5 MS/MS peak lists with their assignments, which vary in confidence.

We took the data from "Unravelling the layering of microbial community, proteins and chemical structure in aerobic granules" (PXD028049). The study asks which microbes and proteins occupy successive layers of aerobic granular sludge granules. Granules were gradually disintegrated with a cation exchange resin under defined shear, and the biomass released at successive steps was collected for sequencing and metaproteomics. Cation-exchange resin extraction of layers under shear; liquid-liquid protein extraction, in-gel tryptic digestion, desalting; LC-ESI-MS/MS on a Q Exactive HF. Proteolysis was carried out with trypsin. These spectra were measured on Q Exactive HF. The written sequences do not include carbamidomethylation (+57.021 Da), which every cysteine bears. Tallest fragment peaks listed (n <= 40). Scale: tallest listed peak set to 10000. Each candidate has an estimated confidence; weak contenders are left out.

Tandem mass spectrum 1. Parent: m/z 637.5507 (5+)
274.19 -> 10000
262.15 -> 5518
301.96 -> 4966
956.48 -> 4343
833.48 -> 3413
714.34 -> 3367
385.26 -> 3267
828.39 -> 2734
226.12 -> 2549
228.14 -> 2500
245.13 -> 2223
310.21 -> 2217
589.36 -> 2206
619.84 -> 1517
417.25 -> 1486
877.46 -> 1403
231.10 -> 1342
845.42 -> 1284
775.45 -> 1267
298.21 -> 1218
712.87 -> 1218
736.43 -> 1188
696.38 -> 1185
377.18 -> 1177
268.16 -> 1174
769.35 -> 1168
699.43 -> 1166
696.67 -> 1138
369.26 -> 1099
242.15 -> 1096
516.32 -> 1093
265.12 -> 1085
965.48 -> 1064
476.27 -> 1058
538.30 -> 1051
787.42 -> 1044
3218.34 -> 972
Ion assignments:
268.16 internal-PGL
310.21 internal-PLV
369.26 b3
417.25 y7++
476.27 y4
589.36 y5
714.34 b6
736.43 y6
828.39 b7
833.48 y7
956.48 b8
Putative peptide: VLRDDDNKPLVYEPGLHFKIPFIETVK via the M+1 peak - very likely, 90%

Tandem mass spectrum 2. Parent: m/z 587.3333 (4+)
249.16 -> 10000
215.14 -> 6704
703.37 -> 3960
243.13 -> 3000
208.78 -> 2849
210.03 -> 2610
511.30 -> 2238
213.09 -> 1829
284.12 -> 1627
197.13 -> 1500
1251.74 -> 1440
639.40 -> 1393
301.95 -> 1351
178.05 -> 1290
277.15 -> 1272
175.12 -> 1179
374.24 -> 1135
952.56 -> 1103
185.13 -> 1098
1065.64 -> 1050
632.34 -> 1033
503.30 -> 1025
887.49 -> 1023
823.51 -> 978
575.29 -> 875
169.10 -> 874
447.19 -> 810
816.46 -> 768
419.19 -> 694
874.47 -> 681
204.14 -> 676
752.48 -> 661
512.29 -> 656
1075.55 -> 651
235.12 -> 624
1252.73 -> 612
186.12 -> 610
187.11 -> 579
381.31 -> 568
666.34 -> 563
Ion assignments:
249.16 a2
277.15 b2
284.12 internal-PDA
374.24 y4
447.19 internal-PDAY
511.30 y5
639.40 y6
752.48 y7
823.51 y8
952.56 y9
1065.64 y10
1075.55 b9-H2O
1251.74 y12
Putative peptide: YIELPDAYKSVIEALKHGGLK via the M+2 peak - very likely, 90%

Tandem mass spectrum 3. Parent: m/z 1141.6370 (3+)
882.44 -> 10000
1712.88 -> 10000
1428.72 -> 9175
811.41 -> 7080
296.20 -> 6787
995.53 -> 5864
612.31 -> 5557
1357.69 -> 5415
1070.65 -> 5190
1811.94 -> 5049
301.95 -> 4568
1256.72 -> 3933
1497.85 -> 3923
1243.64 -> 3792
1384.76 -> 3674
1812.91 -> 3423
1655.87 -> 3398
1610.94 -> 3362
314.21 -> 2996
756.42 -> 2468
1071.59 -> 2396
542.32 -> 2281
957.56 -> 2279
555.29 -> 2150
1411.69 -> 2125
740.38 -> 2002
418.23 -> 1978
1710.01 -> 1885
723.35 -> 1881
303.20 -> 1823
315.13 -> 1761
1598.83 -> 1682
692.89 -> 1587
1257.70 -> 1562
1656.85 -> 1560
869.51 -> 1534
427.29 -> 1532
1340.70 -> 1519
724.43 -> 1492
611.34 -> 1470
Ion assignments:
296.20 b3-H2O
303.20 y3
314.21 b3
315.13 internal-ADQ
418.23 y4
427.29 b4
542.32 b5
555.29 y5
611.34 b6-H2O
612.31 y6
692.89 b13++
723.35 y7-NH3
724.43 b7-H2O
740.38 y7
811.41 y8
882.44 y9
957.56 b9
995.53 y10
1070.65 b10
1243.64 y12
1256.72 b12
1357.69 y13
1384.76 b13
1411.69 y14-NH3
1428.72 y14
1497.85 b14
1598.83 y16
1610.94 b15
1655.87 y17
1710.01 b16
1712.88 y18
1811.94 y19
Putative peptide: LTVLDSLSKIADQLIVGGGIANTFIAAQGHDVGK via the M+1 peak - near certain, 99%

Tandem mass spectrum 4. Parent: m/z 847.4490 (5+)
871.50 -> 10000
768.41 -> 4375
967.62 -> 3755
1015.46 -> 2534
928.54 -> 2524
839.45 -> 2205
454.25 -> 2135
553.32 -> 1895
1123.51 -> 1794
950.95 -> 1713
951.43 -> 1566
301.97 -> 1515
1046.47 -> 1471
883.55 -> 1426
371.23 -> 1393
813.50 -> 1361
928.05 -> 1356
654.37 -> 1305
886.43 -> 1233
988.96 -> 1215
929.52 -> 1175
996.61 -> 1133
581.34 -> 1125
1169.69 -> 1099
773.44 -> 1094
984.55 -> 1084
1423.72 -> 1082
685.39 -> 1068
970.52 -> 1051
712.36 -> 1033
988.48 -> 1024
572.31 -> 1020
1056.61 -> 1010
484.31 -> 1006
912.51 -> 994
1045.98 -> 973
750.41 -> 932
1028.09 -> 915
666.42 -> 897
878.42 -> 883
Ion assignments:
572.31 y5
581.34 y15+++
685.39 y6
750.41 b7-H2O
768.41 b7
773.44 y13++
813.50 y7
871.50 y15++
886.43 b16++
928.05 y16++
928.54 y16++ 13C
950.95 b17++
1015.46 b18++
1028.09 y18++
1056.61 y9
1123.51 b20-H2O++
1169.69 y10
Putative peptide: VMVTSHLGRPTEGEYNEEFSLLPVVNYLKDKLSNPVR via the M+2 peak - very likely, 90%

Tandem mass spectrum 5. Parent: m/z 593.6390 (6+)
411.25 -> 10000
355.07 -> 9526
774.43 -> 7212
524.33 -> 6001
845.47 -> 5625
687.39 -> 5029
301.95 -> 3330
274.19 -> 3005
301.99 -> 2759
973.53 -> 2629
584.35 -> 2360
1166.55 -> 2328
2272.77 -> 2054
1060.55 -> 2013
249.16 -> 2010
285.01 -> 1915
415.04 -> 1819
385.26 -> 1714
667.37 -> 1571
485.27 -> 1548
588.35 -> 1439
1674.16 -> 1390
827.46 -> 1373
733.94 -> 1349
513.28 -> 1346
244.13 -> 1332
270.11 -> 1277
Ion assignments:
270.11 internal-PGD
274.19 y2
411.25 y3
524.33 y4
687.39 y5
774.43 y6
827.46 y7-H2O
845.47 y7
973.53 y8
1060.55 y9
Putative peptide: GEPGDHNGPTVFATHSTHKLLNALSQASYIHVR via the M+2 peak - likely, 70%; else GEPGDHN[Deamidated]GPTVFATHSTHKLLNALSQASYIHVR via the M+1 peak - long shot, 15%